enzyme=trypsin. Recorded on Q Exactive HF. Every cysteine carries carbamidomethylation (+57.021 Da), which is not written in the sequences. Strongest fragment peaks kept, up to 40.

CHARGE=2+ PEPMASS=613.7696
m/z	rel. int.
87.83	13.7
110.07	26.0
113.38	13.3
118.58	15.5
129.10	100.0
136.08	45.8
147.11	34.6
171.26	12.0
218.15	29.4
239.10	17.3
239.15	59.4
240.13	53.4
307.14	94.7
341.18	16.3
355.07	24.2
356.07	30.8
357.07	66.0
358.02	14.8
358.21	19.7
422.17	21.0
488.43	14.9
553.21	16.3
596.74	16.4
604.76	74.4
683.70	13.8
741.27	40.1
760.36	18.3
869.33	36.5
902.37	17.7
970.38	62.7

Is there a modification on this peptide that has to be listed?
Nope.

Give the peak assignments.
147.11 y1; 307.14 y2; 422.17 y3; 553.21 y4; 741.27 y6; 869.33 y8; 970.38 y9; 358.21 b3; 129.10 y1-H2O; 239.15 b2-H2O; 240.13 b2-NH3; 341.18 b3-NH3; 902.37 b9-H2O; 604.76 p-H2O++

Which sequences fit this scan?
QKTGAGMMDCK
Probability correct: 0.99
Runners-up: none in contention

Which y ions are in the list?
y1, y2, y3, y4, y6, y8 and y9.

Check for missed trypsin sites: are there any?
Yes: after K2 (1 in all).